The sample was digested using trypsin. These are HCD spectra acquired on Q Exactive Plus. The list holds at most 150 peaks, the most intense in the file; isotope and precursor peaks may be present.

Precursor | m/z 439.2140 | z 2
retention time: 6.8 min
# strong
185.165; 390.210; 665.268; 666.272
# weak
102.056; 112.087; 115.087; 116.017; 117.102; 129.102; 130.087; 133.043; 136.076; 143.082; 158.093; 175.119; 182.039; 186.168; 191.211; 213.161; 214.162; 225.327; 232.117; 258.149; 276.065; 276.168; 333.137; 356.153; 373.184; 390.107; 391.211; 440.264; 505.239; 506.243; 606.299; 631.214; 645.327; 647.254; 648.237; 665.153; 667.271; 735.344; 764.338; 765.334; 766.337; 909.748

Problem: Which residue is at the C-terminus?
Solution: Arginine (R)

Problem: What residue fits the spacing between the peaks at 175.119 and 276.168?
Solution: Between the peaks lies a gap of 101.049, matching threonine (T), for which the residue mass is 101.048.

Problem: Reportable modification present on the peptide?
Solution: Yes, the peptide bears carbamidomethylation on C3.

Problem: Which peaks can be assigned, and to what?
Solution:
175.119 → y1 +R
276.168 → y2 +T
390.210 → y3 +N
505.239 → y4 +D
665.268 → y5 +C[Carbamidomethyl]
333.137 → y5++
764.338 → y6 +V
213.161 → b2 +LV
158.093 → y1-NH3
647.254 → y5-H2O
648.237 → y5-NH3
185.165 → a2
276.065 → internal C[Carbamidomethyl]D
390.107 → internal C[Carbamidomethyl]DN
112.087 → immonium R-NH3
133.043 → immonium C(cam)
186.168 → a2 isotope
214.162 → b2 isotope
391.211 → y3 isotope
506.243 → y4 isotope
666.272 → y5 isotope
667.271 → y5 2nd isotope
765.334 → y6 isotope
766.337 → y6 2nd isotope

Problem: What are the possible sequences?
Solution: LVC[Carbamidomethyl]DNTR [high]

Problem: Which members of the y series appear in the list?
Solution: y1, y2, y3, y4, y5 and y6.

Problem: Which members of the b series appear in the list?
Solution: b2.